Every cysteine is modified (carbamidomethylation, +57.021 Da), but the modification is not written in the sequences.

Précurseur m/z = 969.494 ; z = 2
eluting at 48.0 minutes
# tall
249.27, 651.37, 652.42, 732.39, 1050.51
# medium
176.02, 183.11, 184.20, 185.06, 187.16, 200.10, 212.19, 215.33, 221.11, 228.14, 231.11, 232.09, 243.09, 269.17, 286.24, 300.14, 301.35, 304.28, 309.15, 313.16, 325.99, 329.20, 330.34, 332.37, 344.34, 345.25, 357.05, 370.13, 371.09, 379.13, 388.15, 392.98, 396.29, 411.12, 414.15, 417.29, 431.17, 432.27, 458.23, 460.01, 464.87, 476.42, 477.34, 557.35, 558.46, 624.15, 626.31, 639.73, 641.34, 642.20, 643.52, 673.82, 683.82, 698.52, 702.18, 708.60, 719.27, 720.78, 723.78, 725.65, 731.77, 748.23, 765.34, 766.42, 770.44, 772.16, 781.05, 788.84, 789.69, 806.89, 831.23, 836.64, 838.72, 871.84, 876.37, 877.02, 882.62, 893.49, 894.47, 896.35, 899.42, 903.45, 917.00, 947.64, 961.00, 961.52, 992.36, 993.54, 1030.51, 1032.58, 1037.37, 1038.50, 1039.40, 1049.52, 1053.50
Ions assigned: 304.28: y2 +ER, 417.29: y3 +I, 651.37: y5 +PH, 765.34: y6 +N, 893.49: y7 +Q, 1049.52: y9 +GV, 626.31: y11²⁺ +TT, 249.27: b2 +FT, 476.42: b4 +LN, 286.24: y2-H2O, 876.37: y7-NH3, 1032.58: y9-NH3, 231.11: b2-H2O, 344.34: b3-H2O, 458.23: b4-H2O, 770.44: b7-H2O, 221.11: a2
Rank 1: FTLNPNTTGVQNPHIER
Est. probability: 99%
Elemental formula: C84H132N26O27
Monoisotopic mass: 1936.9755 Da
Share of listed intensity explained: 24%
Bond coverage: 9 of 16
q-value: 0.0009
Protein match: Dual specificity mitogen-activated protein kinase kinase 4 (Map2k4, P47809)
Species: Mus musculus
Measured neutral mass: 1936.973 Da
Order taken from the database: F1-T2, L3-N4, P5-N6, G9-V10, P13-H14, E16-R17

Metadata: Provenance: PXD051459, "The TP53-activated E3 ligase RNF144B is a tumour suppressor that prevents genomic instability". Species of origin: Mus musculus. The study asks which proteins the TP53 target E3 ubiquitin ligase RNF144B controls during suppression of transformation. Oncogene-expressing (E1A and HRas G12V) mouse embryonic fibroblasts carrying a control shRNA against Renilla luciferase or an shRNA against Rnf144b were compared by label-free steady-state proteomics in three biological replicates each. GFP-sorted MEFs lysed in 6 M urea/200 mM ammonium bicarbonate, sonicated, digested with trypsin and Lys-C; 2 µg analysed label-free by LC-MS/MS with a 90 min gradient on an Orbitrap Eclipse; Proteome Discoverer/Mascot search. Conditions of this sample: material: oncogene-expressing (E1A, HRas G12V) mouse embryonic fibroblasts; genotype: Rnf144b knockdown (shRNA); medium: DMEM with 10% FBS. Proteins were subjected to digestion with trypsin. The fragmentation method was HCD, and the measurements were made on Orbitrap Eclipse. The fragment scans are low resolution (about ±0.5 m/z).